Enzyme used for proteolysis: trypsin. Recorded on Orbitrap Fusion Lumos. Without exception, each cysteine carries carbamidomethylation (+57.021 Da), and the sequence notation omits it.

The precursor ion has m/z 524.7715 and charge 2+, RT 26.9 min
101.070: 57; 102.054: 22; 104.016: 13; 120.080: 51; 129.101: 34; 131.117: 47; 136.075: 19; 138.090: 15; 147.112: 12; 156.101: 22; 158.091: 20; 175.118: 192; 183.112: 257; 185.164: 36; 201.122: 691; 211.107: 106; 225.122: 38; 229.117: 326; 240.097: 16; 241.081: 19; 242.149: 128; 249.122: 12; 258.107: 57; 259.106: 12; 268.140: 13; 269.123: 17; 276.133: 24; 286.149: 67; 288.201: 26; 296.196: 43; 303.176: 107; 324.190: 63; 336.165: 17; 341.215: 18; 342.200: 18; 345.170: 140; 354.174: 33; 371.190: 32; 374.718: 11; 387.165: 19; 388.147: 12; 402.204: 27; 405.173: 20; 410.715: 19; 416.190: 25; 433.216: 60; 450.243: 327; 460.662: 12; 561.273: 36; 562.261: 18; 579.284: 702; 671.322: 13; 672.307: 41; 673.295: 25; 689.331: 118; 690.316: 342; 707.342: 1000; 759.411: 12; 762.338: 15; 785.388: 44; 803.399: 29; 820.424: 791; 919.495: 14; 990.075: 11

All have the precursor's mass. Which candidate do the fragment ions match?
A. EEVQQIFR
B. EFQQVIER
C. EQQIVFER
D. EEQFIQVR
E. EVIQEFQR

EVIQEFQR, choice E.

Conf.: near certain, 99%
Interpreted peaks: immonium Q = 101.070, a1 = 102.054, immonium F = 120.080, y1-NH3 = 158.091, y1 = 175.118, a2 = 201.122, b2-H2O = 211.107, b2 = 229.117, int(QE-H2O) = 240.097, int(IQ) = 242.149, int(QE) = 258.107, int(FQ) = 276.133, y2-NH3 = 286.149, y2 = 303.176, b3-H2O = 324.190, int(VIQ) = 341.215, b3 = 342.200, y5-H2O^2+ = 345.170, y5^2+ = 354.174, int(IQE) = 371.190, int(QEF-H2O) = 387.165, y6-NH3^2+ = 402.204, int(QEF) = 405.173, y6^2+ = 410.715, y3-NH3 = 433.216, y3 = 450.243, y4-H2O = 561.273, y4-NH3 = 562.261, y4 = 579.284, y5-H2O = 689.331, y5-NH3 = 690.316, y5 = 707.342, y6-NH3 = 803.399, y6 = 820.424, y7 = 919.495